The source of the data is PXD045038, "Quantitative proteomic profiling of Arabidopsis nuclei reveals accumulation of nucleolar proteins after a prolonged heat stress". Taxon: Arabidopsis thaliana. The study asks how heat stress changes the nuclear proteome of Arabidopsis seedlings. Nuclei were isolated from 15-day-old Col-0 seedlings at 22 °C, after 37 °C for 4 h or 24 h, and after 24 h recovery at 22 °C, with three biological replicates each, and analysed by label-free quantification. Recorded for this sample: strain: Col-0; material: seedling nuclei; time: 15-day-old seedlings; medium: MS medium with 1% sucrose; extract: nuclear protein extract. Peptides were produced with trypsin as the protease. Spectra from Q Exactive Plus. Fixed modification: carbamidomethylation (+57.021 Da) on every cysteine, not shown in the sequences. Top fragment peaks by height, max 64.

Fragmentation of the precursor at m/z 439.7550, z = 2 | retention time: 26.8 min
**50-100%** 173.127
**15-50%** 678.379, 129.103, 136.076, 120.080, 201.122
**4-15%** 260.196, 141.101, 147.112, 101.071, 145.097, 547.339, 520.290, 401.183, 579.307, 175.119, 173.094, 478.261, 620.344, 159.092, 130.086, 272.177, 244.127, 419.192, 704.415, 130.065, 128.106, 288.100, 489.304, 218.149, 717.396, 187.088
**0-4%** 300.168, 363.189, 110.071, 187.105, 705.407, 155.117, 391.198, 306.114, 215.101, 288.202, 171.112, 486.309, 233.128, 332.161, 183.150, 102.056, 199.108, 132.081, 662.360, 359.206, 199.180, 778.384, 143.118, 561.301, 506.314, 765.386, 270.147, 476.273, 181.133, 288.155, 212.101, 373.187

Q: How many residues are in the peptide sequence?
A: 8 residues long.

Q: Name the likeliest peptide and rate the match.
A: TVMSSIIK
ID confidence: very strong

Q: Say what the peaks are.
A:
| m/z | ion |
|---|---|
| 173.127 | a_2 |
| 678.379 | y_6 |
| 129.103 | y_1-H2O |
| 201.122 | b_2 |
| 260.196 | y_2 |
| 147.112 | y_1 |
| 547.339 | y_5 |
| 401.183 | b_4-H2O |
| 130.086 | y_1-NH3 |
| 419.192 | b_4 |
| 391.198 | a_4 |
| 332.161 | b_3 |
| 288.155 | int(SSI) |

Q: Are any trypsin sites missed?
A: There are none.

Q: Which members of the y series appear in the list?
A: y1, y2, y5 and y6.

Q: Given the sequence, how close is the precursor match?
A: Taking 439.7544 as the calculated m/z, the error equals +1.3 ppm.

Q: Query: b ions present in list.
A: b2, b3 and b4.